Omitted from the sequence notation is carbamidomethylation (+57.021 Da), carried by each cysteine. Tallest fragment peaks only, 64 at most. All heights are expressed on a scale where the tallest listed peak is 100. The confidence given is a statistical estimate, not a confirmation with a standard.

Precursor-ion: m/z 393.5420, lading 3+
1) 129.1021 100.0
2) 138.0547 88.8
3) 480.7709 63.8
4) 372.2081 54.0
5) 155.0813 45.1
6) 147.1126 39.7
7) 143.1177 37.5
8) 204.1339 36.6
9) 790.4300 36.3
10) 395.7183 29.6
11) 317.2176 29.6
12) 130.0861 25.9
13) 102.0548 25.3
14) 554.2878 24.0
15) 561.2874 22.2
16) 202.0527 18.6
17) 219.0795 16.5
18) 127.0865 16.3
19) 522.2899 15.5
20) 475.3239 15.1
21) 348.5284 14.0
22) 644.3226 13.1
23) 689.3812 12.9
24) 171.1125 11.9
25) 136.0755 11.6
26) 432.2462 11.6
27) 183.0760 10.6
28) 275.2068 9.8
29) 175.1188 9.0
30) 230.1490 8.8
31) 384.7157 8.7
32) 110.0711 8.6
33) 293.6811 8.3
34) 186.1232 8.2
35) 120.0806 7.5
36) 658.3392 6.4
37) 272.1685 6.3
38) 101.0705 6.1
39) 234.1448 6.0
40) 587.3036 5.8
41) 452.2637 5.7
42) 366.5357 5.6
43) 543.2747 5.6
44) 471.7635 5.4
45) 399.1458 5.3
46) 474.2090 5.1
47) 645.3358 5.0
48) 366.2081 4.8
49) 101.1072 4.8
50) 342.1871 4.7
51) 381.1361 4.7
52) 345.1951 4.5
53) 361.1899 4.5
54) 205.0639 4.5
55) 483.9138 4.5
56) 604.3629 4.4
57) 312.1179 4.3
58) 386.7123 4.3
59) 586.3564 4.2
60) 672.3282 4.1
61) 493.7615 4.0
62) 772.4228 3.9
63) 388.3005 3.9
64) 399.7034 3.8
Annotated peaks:
y1 +K: 147.1126
y2 +G: 204.1339
y3 +I: 317.2176
y4 +D: 432.2462
y5 +E: 561.2874
y6 +K: 689.3812
y6²⁺: 345.1951
y7 +T: 790.4300
y7²⁺: 395.7183
y8²⁺ +I: 452.2637
y9²⁺ +G: 480.7709
y10²⁺ +M[Oxidation]: 554.2878
b2 +AM[Oxidation]: 219.0795
y1-H2O: 129.1021
y1-NH3: 130.0861
y2-H2O: 186.1232
y5-H2O: 543.2747
y7-H2O: 772.4228
y7-H2O²⁺: 386.7123
y9-H2O²⁺: 471.7635
y10-CH4SO²⁺: 522.2899
b2-CH4SO: 155.0813
precursor-CH4SO³⁺: 372.2081
imm K: 101.1072
imm E: 102.0548
Match: AM[Oxidation]GITKEDIGK
Match probability: 0.99
Formula: C49H87N13O18S | Theoretical neutral mass: 1177.6013 Da | Mass error: +2.5 ppm | Share of listed intensity explained: 61% | Backbone bonds with an ion: 10 of 10 | Protein: Isoleucine--tRNA ligase (ileS, A0A6N2TT18) | Species: Bacteroides intestinalis | Neutral mass: 1177.604 Da | Order not shown by the fragments: none

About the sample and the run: Enzymatic digestion was performed using trypsin. MS instrument: Orbitrap Exploris 480 | fragmentation: HCD.